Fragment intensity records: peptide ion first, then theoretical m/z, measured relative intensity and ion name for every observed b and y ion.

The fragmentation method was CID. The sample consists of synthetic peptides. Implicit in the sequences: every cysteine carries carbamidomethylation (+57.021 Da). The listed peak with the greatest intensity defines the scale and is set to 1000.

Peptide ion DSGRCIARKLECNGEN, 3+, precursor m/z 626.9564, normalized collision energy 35
<pre>
1190.558 ... 1 = y10
1157.621 ... 1 = b10
1119.521 ... 6 = y9
1044.537 ... 2 = b9
963.420 ... 11 = y8
916.442 ... 2 = b8
882.417 ... 36 = y15^2+
873.904 ... 1000 = b15^2+
835.325 ... 19 = y7
810.391 ... 69 = y13^2+
809.383 ... 248 = b14^2+
780.872 ... 277 = b13^2+
760.341 ... 42 = b7
732.340 ... 57 = y12^2+
723.851 ... 82 = b12^2+
722.241 ... 22 = y6
689.304 ... 37 = b6
652.325 ... 24 = y11^2+
643.835 ... 303 = b11^2+
595.783 ... 120 = y10^2+
593.198 ... 53 = y5
579.314 ... 150 = b10^2+
576.219 ... 60 = b5
482.214 ... 16 = y8^2+
458.725 ... 60 = b8^2+
433.168 ... 27 = y4
416.189 ... 23 = b4
380.674 ... 34 = b7^2+
345.155 ... 33 = b6^2+
319.125 ... 14 = y3
262.103 ... 17 = y2
260.088 ... 1 = b3
203.066 ... 10 = b2
</pre>

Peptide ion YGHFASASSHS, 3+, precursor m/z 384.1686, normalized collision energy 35
<pre>
908.390 ... 3 = b9
793.348 ... 11 = y8
734.326 ... 42 = b7
663.289 ... 127 = b6
646.279 ... 89 = y7
576.257 ... 290 = b5
575.242 ... 379 = y6
523.228 ... 106 = b10^2+
505.219 ... 52 = b4
494.218 ... 367 = y10^2+
488.210 ... 424 = y5
465.707 ... 12 = y9^2+
454.698 ... 5 = b9^2+
417.173 ... 1000 = y4
411.182 ... 30 = b8^2+
397.177 ... 28 = y8^2+
367.666 ... 184 = b7^2+
332.148 ... 156 = b6^2+
330.141 ... 172 = y3
323.643 ... 278 = y7^2+
288.632 ... 386 = b5^2+
253.113 ... 11 = b4^2+
244.609 ... 135 = y5^2+
243.109 ... 78 = y2
221.092 ... 8 = b2
209.090 ... 103 = y4^2+
165.574 ... 1 = y3^2+
</pre>

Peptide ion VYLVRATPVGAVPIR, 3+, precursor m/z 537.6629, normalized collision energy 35
<pre>
1323.778 ... 1 = b13
1226.726 ... 4 = b12
1127.657 ... 38 = b11
1056.620 ... 9 = b10
999.599 ... 32 = b9
980.589 ... 1 = y10
909.552 ... 1 = y9
900.530 ... 16 = b8
808.504 ... 192 = y8
803.477 ... 306 = b7
756.456 ... 90 = y14^2+
718.935 ... 3 = b14^2+
711.451 ... 42 = y7
702.430 ... 45 = b6
674.925 ... 1000 = y13^2+
662.393 ... 4 = b13^2+
631.393 ... 16 = b5
618.383 ... 196 = y12^2+
613.866 ... 394 = b12^2+
612.383 ... 523 = y6
568.849 ... 52 = y11^2+
564.332 ... 332 = b11^2+
555.361 ... 133 = y5
528.814 ... 108 = b10^2+
500.303 ... 239 = b9^2+
484.324 ... 128 = y4
475.292 ... 16 = b4
455.279 ... 38 = y9^2+
450.769 ... 86 = b8^2+
404.756 ... 466 = y8^2+
402.242 ... 142 = b7^2+
385.256 ... 480 = y3
376.223 ... 40 = b3
356.229 ... 6 = y7^2+
351.719 ... 8 = b6^2+
306.695 ... 26 = y6^2+
288.203 ... 7 = y2
278.184 ... 5 = y5^2+
263.139 ... 173 = b2
242.666 ... 25 = y4^2+
193.132 ... 10 = y3^2+
175.119 ... 10 = y1
</pre>

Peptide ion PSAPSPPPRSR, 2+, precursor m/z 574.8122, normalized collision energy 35
<pre>
1051.564 ... 20 = y10
974.505 ... 131 = b10
964.532 ... 29 = y9
893.495 ... 271 = y8
887.473 ... 92 = b9
796.442 ... 107 = y7
731.372 ... 12 = b8
709.410 ... 583 = y6
634.320 ... 25 = b7
612.358 ... 137 = y5
537.267 ... 67 = b6
526.286 ... 259 = y10^2+
515.305 ... 115 = y4
487.756 ... 38 = b10^2+
482.770 ... 562 = y9^2+
447.251 ... 1000 = y8^2+
440.214 ... 118 = b5
418.252 ... 13 = y3
398.725 ... 63 = y7^2+
355.209 ... 428 = y6^2+
353.182 ... 37 = b4
306.682 ... 62 = y5^2+
262.151 ... 141 = y2
256.129 ... 126 = b3
185.092 ... 45 = b2
175.119 ... 42 = y1
</pre>

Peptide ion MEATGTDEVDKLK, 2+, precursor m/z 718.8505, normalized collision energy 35
<pre>
1305.653 ... 42 = y12
1290.588 ... 291 = b12
1177.504 ... 216 = b11
1176.611 ... 372 = y11
1105.573 ... 348 = y10
1049.409 ... 163 = b10
1004.526 ... 641 = y9
947.504 ... 177 = y8
934.382 ... 47 = b9
846.457 ... 200 = y7
835.314 ... 30 = b8
731.430 ... 210 = y6
706.271 ... 97 = b7
653.330 ... 197 = y12^2+
645.798 ... 93 = b12^2+
602.387 ... 168 = y5
591.244 ... 40 = b6
589.256 ... 1000 = b11^2+
588.809 ... 1000 = y11^2+
553.290 ... 240 = y10^2+
503.319 ... 169 = y4
490.197 ... 29 = b5
474.256 ... 32 = y8^2+
433.175 ... 122 = b4
388.292 ... 204 = y3
366.219 ... 6 = y6^2+
332.127 ... 156 = b3
261.090 ... 165 = b2
260.197 ... 55 = y2
</pre>

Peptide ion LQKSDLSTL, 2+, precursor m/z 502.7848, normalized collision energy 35
<pre>
891.478 ... 99 = y8
873.468 ... 167 = b8
772.420 ... 301 = b7
763.420 ... 1000 = y7
685.388 ... 367 = b6
635.325 ... 93 = y6
572.304 ... 82 = b5
548.293 ... 12 = y5
457.277 ... 48 = b4
446.243 ... 221 = y8^2+
437.237 ... 338 = b8^2+
433.266 ... 29 = y4
386.714 ... 18 = b7^2+
370.245 ... 55 = b3
343.198 ... 7 = b6^2+
320.182 ... 106 = y3
242.150 ... 393 = b2
233.150 ... 214 = y2
229.142 ... 8 = b4^2+
</pre>

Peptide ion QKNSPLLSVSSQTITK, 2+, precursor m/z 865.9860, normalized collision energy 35
<pre>
1602.906 ... 8 = y15
1584.859 ... 21 = b15
1483.812 ... 87 = b14
1474.811 ... 391 = y14
1370.727 ... 12 = b13
1360.768 ... 224 = y13
1273.736 ... 794 = y12
1269.680 ... 50 = b12
1176.683 ... 60 = y11
1141.621 ... 130 = b11
1063.599 ... 311 = y10
1054.589 ... 80 = b10
967.557 ... 129 = b9
950.515 ... 1000 = y9
868.489 ... 3 = b8
801.957 ... 247 = y15^2+
792.933 ... 159 = b15^2+
781.457 ... 175 = b7
764.415 ... 810 = y7
742.409 ... 121 = b14^2+
680.888 ... 58 = y13^2+
677.383 ... 216 = y6
668.373 ... 61 = b6
637.372 ... 98 = y12^2+
635.344 ... 73 = b12^2+
590.351 ... 111 = y5
571.314 ... 45 = b11^2+
555.289 ... 26 = b5
532.303 ... 15 = y10^2+
484.282 ... 15 = b9^2+
462.292 ... 106 = y4
458.236 ... 74 = b4
432.245 ... 5 = y8^2+
371.204 ... 60 = b3
361.245 ... 45 = y3
257.161 ... 11 = b2
248.160 ... 25 = y2
</pre>